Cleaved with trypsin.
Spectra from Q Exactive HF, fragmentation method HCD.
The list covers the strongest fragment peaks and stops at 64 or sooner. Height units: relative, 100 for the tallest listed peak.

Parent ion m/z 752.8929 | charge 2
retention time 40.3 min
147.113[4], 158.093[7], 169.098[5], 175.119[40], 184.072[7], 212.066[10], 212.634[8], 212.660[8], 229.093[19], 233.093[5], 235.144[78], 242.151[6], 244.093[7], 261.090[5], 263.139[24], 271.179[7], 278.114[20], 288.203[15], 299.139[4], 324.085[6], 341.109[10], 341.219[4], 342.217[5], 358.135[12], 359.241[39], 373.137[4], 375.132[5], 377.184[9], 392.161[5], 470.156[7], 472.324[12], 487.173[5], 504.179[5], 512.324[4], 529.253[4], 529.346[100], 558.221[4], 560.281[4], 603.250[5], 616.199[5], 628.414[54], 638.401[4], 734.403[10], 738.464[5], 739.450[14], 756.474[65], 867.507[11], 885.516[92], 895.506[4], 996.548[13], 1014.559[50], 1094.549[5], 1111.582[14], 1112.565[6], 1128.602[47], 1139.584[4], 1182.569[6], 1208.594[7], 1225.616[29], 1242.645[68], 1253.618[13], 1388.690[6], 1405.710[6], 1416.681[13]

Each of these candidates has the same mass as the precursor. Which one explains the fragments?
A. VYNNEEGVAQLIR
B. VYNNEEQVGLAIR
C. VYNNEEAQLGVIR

Candidate B, VYNNEEQVGLAIR.

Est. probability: 0.99
Labelled peaks: [(175.12, "y1"), (288.20, "y2"), (359.24, "y3"), (472.32, "y4"), (529.35, "y5"), (628.41, "y6"), (756.47, "y7"), (885.52, "y8"), (1014.56, "y9"), (1128.60, "y10"), (1242.65, "y11"), (1405.71, "y12"), (263.14, "b2"), (377.18, "b3"), (158.09, "y1-NH3"), (271.18, "y2-NH3"), (342.22, "y3-NH3"), (512.32, "y5-NH3"), (739.45, "y7-NH3"), (867.51, "y8-H2O"), (996.55, "y9-H2O"), (1111.58, "y10-NH3"), (1225.62, "y11-NH3"), (1388.69, "y12-NH3"), (235.14, "a2"), (229.09, "int(NN)"), (242.15, "int(GLA)"), (244.09, "int(NE)"), (278.11, "int(YN)"), (341.22, "int(VGLA)"), (358.14, "int(NNE)"), (373.14, "int(NEE)")]